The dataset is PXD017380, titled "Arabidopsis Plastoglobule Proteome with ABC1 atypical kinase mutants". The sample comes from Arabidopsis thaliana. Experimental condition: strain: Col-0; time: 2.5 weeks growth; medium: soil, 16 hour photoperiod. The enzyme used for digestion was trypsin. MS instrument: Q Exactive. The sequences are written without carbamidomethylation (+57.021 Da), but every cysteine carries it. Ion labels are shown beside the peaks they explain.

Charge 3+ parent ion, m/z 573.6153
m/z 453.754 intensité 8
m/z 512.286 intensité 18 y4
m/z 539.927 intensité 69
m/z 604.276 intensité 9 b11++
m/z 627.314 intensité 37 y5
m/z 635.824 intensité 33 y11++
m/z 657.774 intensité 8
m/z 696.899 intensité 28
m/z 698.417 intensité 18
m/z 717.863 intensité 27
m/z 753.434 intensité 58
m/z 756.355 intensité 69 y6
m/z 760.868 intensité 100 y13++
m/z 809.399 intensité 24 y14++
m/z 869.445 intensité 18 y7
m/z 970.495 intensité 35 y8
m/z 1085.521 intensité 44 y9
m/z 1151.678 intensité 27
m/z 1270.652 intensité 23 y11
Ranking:
  TPSYGKDTLEDFFAK (99%)
Modified residues: none | Calculated mass: 1717.8199 Da | Mass error: +2.4 ppm | Share of listed intensity explained: 63% | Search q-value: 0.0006 | Observed mass: 1717.824 Da